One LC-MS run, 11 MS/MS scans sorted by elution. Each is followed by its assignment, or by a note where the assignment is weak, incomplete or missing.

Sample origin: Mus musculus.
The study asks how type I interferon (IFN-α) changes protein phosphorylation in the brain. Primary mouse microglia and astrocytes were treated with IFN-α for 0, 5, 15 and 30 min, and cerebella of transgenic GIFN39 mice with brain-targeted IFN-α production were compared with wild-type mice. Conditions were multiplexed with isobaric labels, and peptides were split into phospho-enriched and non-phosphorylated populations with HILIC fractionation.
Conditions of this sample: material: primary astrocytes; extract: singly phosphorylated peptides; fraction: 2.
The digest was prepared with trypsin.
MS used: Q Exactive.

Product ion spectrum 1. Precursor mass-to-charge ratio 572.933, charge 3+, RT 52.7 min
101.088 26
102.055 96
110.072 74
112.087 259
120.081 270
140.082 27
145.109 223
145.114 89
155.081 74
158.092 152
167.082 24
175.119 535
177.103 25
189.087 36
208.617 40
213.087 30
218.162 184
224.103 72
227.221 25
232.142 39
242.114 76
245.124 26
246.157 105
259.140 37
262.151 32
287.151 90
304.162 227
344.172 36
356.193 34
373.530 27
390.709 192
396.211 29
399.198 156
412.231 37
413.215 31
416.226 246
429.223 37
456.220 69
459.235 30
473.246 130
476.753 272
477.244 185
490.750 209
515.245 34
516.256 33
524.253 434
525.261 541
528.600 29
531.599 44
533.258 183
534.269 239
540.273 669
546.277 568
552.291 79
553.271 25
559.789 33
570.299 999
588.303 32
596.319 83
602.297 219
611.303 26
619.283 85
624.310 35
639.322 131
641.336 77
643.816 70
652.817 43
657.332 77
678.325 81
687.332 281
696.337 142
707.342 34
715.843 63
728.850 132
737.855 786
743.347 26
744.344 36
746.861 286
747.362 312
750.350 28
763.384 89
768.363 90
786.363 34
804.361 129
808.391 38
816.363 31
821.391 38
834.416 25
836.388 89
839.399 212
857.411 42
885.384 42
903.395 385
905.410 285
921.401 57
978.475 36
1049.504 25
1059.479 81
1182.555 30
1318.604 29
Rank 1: (itraq4)-TSSGFRAES(ph)PGPGSR (high, 99%)
Modifications: an iTRAQ 4-plex tag on the N-terminus and phosphorylation on S9
Calculated mass: 1715.7750 Da
Neutral mass: 1715.777 Da
Peak assignments: 102.055 immonium E, 112.087 immonium R-NH3, 120.081 immonium F, 145.109 whole tag, 155.081 int. PG, 158.092 y1-NH3, 175.119 y1, 208.617 y4 2+, 218.162 a1, 224.103 int. PGS-H2O, 242.114 int. PGS, 245.124 y2-NH3, 246.157 b1, 262.151 y2, 390.709 b6 2+, 399.198 y4-NH3, 416.226 y4, 456.220 y5-NH3, 459.235 b4-H2O, 473.246 y5, 477.244 b4, 490.750 b8 2+, 525.261 b9-H3PO4 2+, 540.273 parent-H3PO4 3+, 552.291 y6-H2O, 553.271 y6-NH3, 570.299 y6, 596.319 a5, 602.297 b11-H3PO4 2+, 624.310 b5, 639.322 y7-H3PO4, 643.816 y13-H3PO4 2+, 687.332 y14-H3PO4 2+, 763.384 b6-NH3, 768.363 y8-H3PO4, 834.416 b7-NH3, 839.399 y9-H3PO4

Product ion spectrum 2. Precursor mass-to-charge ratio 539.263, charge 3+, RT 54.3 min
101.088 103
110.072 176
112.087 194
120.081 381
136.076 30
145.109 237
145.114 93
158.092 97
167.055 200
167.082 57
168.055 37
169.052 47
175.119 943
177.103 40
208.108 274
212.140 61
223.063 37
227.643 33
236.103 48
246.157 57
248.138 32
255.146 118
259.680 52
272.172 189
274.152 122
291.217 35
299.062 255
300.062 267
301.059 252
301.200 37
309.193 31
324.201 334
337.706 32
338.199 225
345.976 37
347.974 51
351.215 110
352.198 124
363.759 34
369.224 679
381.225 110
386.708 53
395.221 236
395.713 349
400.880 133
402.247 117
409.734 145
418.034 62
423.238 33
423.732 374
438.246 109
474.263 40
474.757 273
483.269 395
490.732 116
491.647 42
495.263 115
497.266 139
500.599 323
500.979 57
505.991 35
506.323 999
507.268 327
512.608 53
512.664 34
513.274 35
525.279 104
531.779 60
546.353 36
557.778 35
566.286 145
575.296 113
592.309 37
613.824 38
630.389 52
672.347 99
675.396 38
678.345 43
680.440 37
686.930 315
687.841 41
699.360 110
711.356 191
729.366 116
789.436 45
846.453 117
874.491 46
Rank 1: (itraq4)-EK(itraq4)ENGFSS(ph)PPR (fairly high, 85%) or (itraq4)-EK(itraq4)ENGFS(ph)SPPR (very low, 10%)
Positional isomers that this scan does not fully resolve.
Modifications: an iTRAQ 4-plex tag on the N-terminus, an iTRAQ 4-plex tag on K2 and phosphorylation on S8
Calculated mass: 1614.7647 Da
Neutral mass: 1614.767 Da
Peak assignments under the best match: 112.087 immonium R-NH3, 120.081 immonium F, 145.109 whole tag, 158.092 y1-NH3, 175.119 y1, 246.157 a1, 255.146 y2-NH3, 272.172 y2, 274.152 b1, 338.199 b3 2+, 351.215 y3-H2O, 352.198 y3-NH3, 369.224 y3, 386.708 b4-NH3 2+, 395.221 b4 2+, 423.732 b5 2+, 438.246 y4-H3PO4, 497.266 b6 2+, 525.279 y5-H3PO4, 531.779 b7-H2O 2+, 546.353 b2, 575.296 b8-H3PO4 2+, 672.347 y6-H3PO4, 675.396 b3, 729.366 y7-H3PO4, 789.436 b4, 846.453 b5

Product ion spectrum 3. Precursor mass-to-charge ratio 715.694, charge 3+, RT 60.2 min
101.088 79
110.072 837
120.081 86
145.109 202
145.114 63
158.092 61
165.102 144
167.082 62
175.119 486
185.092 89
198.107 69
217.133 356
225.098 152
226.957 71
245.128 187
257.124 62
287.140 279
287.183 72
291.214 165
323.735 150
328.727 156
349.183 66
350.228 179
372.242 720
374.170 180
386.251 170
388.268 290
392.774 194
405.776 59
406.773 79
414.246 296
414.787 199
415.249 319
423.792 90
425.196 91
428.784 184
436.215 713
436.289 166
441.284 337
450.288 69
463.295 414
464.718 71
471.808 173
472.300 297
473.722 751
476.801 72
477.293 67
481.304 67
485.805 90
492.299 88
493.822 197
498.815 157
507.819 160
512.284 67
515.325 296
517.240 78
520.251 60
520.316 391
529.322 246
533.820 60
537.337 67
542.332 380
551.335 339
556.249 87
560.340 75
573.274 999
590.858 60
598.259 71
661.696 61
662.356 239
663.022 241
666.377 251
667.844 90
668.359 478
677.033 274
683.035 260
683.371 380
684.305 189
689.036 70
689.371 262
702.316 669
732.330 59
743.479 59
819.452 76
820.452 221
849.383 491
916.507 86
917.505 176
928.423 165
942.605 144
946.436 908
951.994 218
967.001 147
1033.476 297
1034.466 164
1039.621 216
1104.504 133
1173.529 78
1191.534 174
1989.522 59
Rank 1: (itraq4)-RK(itraq4)T(ph)SLSASPFEHSSSR (medium, 70%) or (itraq4)-RK(itraq4)TS(ph)LSASPFEHSSSR (very low, 25%)
Positional isomers that this scan does not fully resolve.
Neutral mass: 2144.060 Da
Peak assignments under the best match: 110.072 immonium H, 120.081 immonium F, 145.109 whole tag, 158.092 y1-NH3, 167.082 int. SP-H2O, 175.119 y1, 185.092 int. SP, 217.133 int. PF-CO, 225.098 int. HS, 245.128 int. PF, 287.140 y5 2+, 328.727 b3-H3PO4 2+, 349.183 y3, 372.242 b4-H3PO4 2+, 374.170 int. PFE, 425.196 y7 2+, 428.784 b5-H3PO4 2+, 436.215 y4, 464.718 y8-H2O 2+, 472.300 b6-H3PO4 2+, 473.722 y8 2+, 507.819 b7-H3PO4 2+, 512.284 b6-H2O 2+, 517.240 y9 2+, 551.335 b8-H3PO4 2+, 556.249 y5-NH3, 573.274 y5, 598.259 int. PFEHS, 683.035 parent-H3PO4 3+, 683.371 parent-H3PO4 3+ isotope, 684.305 y6-H2O, 702.316 y6, 743.479 b4-H3PO4, 849.383 y7, 928.423 y8-H2O, 946.436 y8, 1033.476 y9, 1104.504 y10, 1173.529 y11-H2O, 1191.534 y11

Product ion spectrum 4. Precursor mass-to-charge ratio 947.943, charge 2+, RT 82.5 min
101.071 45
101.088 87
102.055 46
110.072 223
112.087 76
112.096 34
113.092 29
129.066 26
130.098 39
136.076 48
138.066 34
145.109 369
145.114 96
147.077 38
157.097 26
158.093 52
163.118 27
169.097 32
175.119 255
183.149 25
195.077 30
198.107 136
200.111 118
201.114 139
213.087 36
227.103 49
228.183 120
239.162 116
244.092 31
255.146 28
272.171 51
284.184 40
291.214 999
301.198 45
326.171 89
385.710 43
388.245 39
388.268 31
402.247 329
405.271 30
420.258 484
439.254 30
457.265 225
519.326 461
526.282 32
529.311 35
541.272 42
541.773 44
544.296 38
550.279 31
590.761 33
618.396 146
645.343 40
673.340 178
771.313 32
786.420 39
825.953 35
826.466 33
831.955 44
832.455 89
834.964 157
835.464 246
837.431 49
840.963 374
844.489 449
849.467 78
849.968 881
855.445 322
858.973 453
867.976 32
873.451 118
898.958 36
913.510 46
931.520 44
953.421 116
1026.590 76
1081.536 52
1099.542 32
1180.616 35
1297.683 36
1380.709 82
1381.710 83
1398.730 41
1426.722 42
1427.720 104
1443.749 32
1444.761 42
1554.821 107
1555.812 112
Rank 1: (itraq4)-RSS(ph)SELS(ph)PEVVEK(itraq4) (fairly high, 85%) or (itraq4)-RS(ph)SSELS(ph)PEVVEK(itraq4) (very low, 10%)
Positional isomers that this scan does not fully resolve.
Modifications: an iTRAQ 4-plex tag on the N-terminus, phosphorylation on S3, phosphorylation on S7 and an iTRAQ 4-plex tag on K13
Calculated mass: 1893.8730 Da
Neutral mass: 1893.871 Da
Peak assignments under the best match: 102.055 immonium E, 112.087 immonium R-NH3, 145.109 whole tag, 291.214 y1, 326.171 int. PEV, 388.245 b2, 402.247 y2-H2O, 420.258 y2, 457.265 b3-H3PO4, 519.326 y3, 544.296 b4-H3PO4, 618.396 y4, 673.340 b5-H3PO4, 771.313 b5, 786.420 b6-H3PO4, 844.489 y6, 898.958 parent-H3PO4 2+, 913.510 y7-H3PO4, 953.421 b7-H3PO4, 1026.590 y8-H3PO4

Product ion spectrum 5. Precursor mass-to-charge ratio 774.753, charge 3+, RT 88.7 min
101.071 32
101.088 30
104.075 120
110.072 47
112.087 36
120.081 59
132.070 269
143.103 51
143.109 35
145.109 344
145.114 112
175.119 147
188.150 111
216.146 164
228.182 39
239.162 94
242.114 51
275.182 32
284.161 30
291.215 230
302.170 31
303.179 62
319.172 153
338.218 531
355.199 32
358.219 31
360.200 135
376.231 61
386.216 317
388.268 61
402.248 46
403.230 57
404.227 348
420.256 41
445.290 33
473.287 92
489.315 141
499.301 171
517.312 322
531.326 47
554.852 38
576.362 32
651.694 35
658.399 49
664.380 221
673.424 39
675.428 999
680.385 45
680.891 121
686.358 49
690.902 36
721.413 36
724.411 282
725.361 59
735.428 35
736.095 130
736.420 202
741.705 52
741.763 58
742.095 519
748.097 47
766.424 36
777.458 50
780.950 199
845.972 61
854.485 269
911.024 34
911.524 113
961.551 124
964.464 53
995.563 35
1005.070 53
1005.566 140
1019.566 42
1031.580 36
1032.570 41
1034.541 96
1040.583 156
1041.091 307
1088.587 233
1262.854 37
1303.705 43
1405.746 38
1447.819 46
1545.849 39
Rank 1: (itraq4)-ASTIFLSK(itraq4)S(ph)QTDVREK(itraq4) (fairly high, 95%)
Modifications: an iTRAQ 4-plex tag on the N-terminus, an iTRAQ 4-plex tag on K8, phosphorylation on S9 and an iTRAQ 4-plex tag on K16
Calculated mass: 2321.2357 Da
Neutral mass: 2321.237 Da
Peak assignments: 101.071 immonium Q, 112.087 immonium R-NH3, 120.081 immonium F, 145.109 whole tag, 188.150 a1, 216.146 b1, 275.182 a2, 284.161 int. STI-H2O, 291.215 y1, 302.170 int. STI, 303.179 b2, 338.218 y4 2+, 376.231 a3, 386.216 b3-H2O, 402.248 y2-H2O, 403.230 y2-NH3, 404.227 b3, 420.256 y2, 489.315 a4, 499.301 b4-H2O, 517.312 b4, 576.362 y3, 658.399 y4-NH3, 664.380 b5, 675.428 y4, 680.891 y9-H3PO4 2+, 724.411 y10-H3PO4 2+, 742.095 parent-H3PO4 3+, 777.458 b6, 780.950 y11-H3PO4 2+, 854.485 y12-H3PO4 2+, 911.024 y13-H3PO4 2+, 961.551 y14-H3PO4 2+, 1005.070 y15-H3PO4 2+, 1019.566 y7, 1088.587 y8-H3PO4, 1303.705 b9, 1447.819 y10-H3PO4

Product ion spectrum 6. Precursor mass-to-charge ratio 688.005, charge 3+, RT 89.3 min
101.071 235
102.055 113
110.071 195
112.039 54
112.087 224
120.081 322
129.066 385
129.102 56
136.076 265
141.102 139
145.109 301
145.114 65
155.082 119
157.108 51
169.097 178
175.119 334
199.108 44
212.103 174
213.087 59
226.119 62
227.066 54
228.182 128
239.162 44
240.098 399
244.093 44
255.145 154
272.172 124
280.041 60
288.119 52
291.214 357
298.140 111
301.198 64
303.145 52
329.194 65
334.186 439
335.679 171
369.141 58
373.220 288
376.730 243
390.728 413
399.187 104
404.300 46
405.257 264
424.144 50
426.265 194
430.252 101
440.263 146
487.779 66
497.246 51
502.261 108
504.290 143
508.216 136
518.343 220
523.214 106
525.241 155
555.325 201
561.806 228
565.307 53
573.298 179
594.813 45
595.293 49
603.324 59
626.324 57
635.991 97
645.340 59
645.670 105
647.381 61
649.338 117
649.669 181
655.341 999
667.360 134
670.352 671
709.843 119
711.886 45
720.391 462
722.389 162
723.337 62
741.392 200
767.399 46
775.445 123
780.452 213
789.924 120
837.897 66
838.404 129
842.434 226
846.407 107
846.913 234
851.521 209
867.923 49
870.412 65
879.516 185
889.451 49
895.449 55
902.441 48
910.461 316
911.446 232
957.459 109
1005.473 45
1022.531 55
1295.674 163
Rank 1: (ac)-S(ph)QERPTFYRQELNK(itraq4) (high, 99%)
Modifications: acetylation on the N-terminus, phosphorylation on S1 and an iTRAQ 4-plex tag on K14
Calculated mass: 2060.9803 Da
Neutral mass: 2060.993 Da
Peak assignments: 101.071 immonium Q, 102.055 immonium E, 112.087 immonium R-NH3, 120.081 immonium F, 136.076 immonium Y, 145.109 whole tag, 240.098 b2-H3PO4, 291.214 y1, 369.141 b3-H3PO4, 405.257 y2, 518.343 y3, 525.241 b4-H3PO4, 595.293 b9-H3PO4 2+, 647.381 y4, 655.341 parent-H3PO4 3+, 711.886 y10-NH3 2+, 720.391 y10 2+, 723.337 b6-H3PO4, 775.445 y5, 789.924 y11-NH3 2+, 870.412 b7-H3PO4

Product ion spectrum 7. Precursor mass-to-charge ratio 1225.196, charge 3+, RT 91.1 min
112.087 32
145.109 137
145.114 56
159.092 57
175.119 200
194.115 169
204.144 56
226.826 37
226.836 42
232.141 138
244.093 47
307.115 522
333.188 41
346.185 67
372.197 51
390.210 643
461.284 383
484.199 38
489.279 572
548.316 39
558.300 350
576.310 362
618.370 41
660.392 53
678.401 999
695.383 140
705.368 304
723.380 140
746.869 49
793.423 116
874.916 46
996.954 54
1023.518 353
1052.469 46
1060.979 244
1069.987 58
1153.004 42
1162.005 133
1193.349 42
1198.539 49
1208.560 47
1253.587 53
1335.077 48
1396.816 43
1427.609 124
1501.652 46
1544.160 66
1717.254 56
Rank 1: (itraq4)-STGVSFWTQDSDENEQERQS(ph)DTEDGSSK(itraq4)R (medium, 75%) or (itraq4)-STGVSFWTQDS(ph)DENEQERQSDTEDGSSK(itraq4)R (very low, 15%)
Positional isomers that this scan does not fully resolve.
Neutral mass: 3672.566 Da
Peak assignments under the best match: 112.087 immonium R-NH3, 145.109 whole tag, 159.092 immonium W, 175.119 y1, 204.144 a1, 232.141 b1, 244.093 int. QD, 333.188 b2, 372.197 b3-H2O, 390.210 b3, 461.284 a4, 489.279 b4, 548.316 a5, 558.300 b5-H2O, 576.310 b5, 660.392 y5-H2O, 678.401 y5, 695.383 a6, 705.368 b6-H2O, 723.380 b6, 793.423 y6, 874.916 y14-H3PO4 2+, 1023.518 y8, 1060.979 y17-H3PO4 2+, 1162.005 y19-H3PO4 2+, 1253.587 b10, 1544.160 y25-H3PO4 2+

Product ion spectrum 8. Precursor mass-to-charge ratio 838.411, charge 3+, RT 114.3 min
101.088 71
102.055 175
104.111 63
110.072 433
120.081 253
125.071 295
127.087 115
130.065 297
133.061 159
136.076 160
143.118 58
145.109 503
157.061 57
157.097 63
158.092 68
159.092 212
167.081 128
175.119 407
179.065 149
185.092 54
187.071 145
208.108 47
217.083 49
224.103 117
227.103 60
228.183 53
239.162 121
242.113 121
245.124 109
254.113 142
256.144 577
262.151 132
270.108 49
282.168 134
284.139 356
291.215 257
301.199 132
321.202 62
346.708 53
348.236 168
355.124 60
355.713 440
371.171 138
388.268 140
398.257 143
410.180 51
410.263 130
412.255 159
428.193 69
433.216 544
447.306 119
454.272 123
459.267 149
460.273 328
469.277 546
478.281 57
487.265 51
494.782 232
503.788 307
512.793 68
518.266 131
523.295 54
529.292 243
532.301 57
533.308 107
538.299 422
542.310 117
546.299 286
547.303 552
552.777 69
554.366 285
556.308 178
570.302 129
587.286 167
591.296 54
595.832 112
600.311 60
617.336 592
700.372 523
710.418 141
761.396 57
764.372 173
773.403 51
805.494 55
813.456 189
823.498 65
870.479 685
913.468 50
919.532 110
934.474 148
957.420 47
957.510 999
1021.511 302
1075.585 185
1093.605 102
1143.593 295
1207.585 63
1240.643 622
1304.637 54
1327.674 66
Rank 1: (itraq4)-HK(itraq4)SS(ph)LNSSPWSGLM(ox)ALGNSR (fairly high, 95%)
Modifications: an iTRAQ 4-plex tag on the N-terminus, an iTRAQ 4-plex tag on K2, phosphorylation on S4 and oxidation on M14
Calculated mass: 2512.2137 Da
Neutral mass: 2512.211 Da
Peak assignments: 110.072 immonium H, 145.109 whole tag, 158.092 y1-NH3, 159.092 immonium W, 175.119 y1, 208.108 y4-H2O 2+, 245.124 y2-NH3, 262.151 y2, 282.168 b1, 321.202 b3 2+, 355.713 b4-H3PO4 2+, 371.171 int. SPW, 412.255 b5-H3PO4 2+, 428.193 int. PWSG, 433.216 y4, 469.277 b6-H3PO4 2+, 512.793 b7-H3PO4 2+, 518.266 b6 2+, 546.299 y5, 552.777 b7-H2O 2+, 554.366 b2, 556.308 b8-H3PO4 2+, 600.311 y6-NH3, 617.336 y6, 700.372 y7-CH4SO, 710.418 b4-H3PO4, 764.372 y7, 813.456 y8-CH4SO, 823.498 b5-H3PO4, 870.479 y9-CH4SO, 934.474 y9, 957.510 y10-CH4SO, 1021.511 y10, 1143.593 y11-CH4SO, 1207.585 y11, 1240.643 y12-CH4SO, 1304.637 y12, 1327.674 y13-CH4SO

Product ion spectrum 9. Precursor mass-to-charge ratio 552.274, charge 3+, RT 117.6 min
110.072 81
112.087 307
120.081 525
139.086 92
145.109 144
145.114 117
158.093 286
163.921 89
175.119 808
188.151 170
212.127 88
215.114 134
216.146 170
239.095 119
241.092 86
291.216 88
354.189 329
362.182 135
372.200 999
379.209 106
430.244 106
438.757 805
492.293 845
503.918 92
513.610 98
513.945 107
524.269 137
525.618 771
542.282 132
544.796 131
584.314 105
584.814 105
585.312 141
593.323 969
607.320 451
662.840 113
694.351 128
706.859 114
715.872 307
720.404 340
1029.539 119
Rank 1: (itraq4)-ASS(ph)PPDRIDIFGR (fairly high, 85%) or (itraq4)-AS(ph)SPPDRIDIFGR (very low, 10%)
Positional isomers that this scan does not fully resolve.
Modifications: an iTRAQ 4-plex tag on the N-terminus and phosphorylation on S3
Calculated mass: 1653.7998 Da
Neutral mass: 1653.800 Da
Peak assignments under the best match: 112.087 immonium R-NH3, 120.081 immonium F, 145.109 whole tag, 158.093 y1-NH3, 175.119 y1, 188.151 a1, 215.114 y2-NH3, 216.146 b1, 362.182 y3-NH3, 372.200 b3-H3PO4, 379.209 y3, 430.244 y7-NH3 2+, 438.757 y7 2+, 492.293 y4, 544.796 y9 2+, 584.314 y10-H2O 2+, 584.814 y10-NH3 2+, 585.312 y10-NH3 2+ isotope, 593.323 y10 2+, 607.320 y5, 694.351 int. PPDRID, 720.404 y6

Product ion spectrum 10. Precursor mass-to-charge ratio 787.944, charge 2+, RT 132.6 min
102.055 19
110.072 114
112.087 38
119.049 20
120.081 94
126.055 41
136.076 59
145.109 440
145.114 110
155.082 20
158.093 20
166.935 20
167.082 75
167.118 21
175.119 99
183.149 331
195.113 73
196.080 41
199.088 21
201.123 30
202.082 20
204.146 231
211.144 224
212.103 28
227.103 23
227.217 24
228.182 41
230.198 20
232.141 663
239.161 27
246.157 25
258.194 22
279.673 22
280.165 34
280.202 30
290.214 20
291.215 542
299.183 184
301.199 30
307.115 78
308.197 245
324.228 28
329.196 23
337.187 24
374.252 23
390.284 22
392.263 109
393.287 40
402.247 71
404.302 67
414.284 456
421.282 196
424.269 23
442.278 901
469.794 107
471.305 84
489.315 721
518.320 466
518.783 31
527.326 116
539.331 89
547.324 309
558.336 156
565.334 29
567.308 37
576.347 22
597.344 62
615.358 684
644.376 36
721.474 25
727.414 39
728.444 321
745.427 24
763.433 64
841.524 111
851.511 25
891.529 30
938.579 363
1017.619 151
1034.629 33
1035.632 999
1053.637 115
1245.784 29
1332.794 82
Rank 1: (itraq4)-SPLPPILGS(ph)PTK(itraq4) (high, 99%)
Modifications: an iTRAQ 4-plex tag on the N-terminus, phosphorylation on S9 and an iTRAQ 4-plex tag on K12
Calculated mass: 1573.8724 Da
Neutral mass: 1573.873 Da
Peak assignments: 145.109 whole tag, 167.118 int. PP-CO, 183.149 int. PL-CO, 195.113 int. PP, 204.146 a1, 211.144 int. PL, 232.141 b1, 291.215 y1, 301.199 a2, 308.197 int. PLP, 324.228 int. PIL, 329.196 b2, 374.252 y2-H2O, 392.263 y2, 414.284 a3, 421.282 int. LPPI, 424.269 b3-H2O, 442.278 b3, 469.794 y8-H3PO4 2+, 471.305 y3-H2O, 489.315 y3, 518.320 y9-H3PO4 2+, 518.783 y8 2+, 539.331 b4, 558.336 y4-H3PO4, 567.308 y9 2+, 615.358 y5-H3PO4, 728.444 y6-H3PO4, 841.524 y7-H3PO4, 938.579 y8-H3PO4, 1035.632 y9-H3PO4

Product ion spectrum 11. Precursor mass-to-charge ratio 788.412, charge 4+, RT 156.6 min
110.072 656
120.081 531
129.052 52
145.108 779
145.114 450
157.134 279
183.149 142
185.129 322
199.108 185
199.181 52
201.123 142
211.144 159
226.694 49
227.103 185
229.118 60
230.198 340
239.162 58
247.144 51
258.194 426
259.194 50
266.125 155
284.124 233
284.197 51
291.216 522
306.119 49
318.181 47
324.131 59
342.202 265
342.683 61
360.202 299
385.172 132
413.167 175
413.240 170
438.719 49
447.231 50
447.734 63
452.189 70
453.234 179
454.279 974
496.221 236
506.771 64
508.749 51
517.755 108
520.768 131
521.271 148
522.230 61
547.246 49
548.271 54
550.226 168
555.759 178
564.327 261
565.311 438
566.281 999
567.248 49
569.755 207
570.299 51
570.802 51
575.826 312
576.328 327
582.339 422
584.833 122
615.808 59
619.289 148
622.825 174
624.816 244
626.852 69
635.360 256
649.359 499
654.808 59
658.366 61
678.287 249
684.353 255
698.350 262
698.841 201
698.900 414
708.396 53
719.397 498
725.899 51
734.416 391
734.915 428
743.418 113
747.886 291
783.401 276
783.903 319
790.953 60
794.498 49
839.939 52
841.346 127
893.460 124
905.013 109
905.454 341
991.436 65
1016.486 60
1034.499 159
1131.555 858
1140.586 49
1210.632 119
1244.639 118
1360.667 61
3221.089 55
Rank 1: (itraq4)-LPLT(ph)RSQNNFVAILDLPEGEHQYK(itraq4) (medium, 70%) or (itraq4)-LPLTRS(ph)QNNFVAILDLPEGEHQYK(itraq4) (very low, 30%)
Positional isomers that this scan does not fully resolve.
Neutral mass: 3149.619 Da
Peak assignments under the best match: 110.072 immonium H, 120.081 immonium F, 145.108 whole tag, 157.134 int. AI-CO, 183.149 int. PL-CO, 185.129 int. AI, 199.108 int. PE-CO, 201.123 int. LD-CO, 211.144 int. PL, 227.103 int. PE, 229.118 int. LD, 230.198 a1, 247.144 int. FV, 258.194 b1, 266.125 int. HQ, 284.124 int. PEG, 284.197 int. VAI, 291.216 y1, 306.119 int. GEH-H2O, 318.181 int. FVA, 324.131 int. GEH, 342.202 int. ILD, 360.202 y4 2+, 413.167 int. PEGE, 413.240 int. AILD, 452.189 int. GEHQ, 453.234 y6 2+, 454.279 y2, 508.749 y7-H2O 2+, 517.755 y7 2+, 550.226 int. PEGEH, 564.327 y3-H2O, 565.311 y3-NH3, 566.281 y8 2+, 575.826 b9-H3PO4 2+, 576.328 b9-H3PO4 2+ isotope, 582.339 y3, 615.808 b9-H2O 2+, 622.825 y9 2+, 624.816 b9 2+, 649.359 b10-H3PO4 2+, 678.287 int. PEGEHQ, 698.350 b10 2+, 698.900 b11-H3PO4 2+, 719.397 y4, 734.416 b12-H3PO4 2+, 734.915 b12-H3PO4 2+ isotope, 747.886 b11 2+, 783.401 b12 2+, 783.903 parent-H2O 4+, 790.953 b13-H3PO4 2+, 794.498 b6-H3PO4, 839.939 b13 2+, 905.013 b15-H3PO4 2+, 905.454 y6, 1016.486 y7-H2O, 1034.499 y7, 1131.555 y8, 1244.639 y9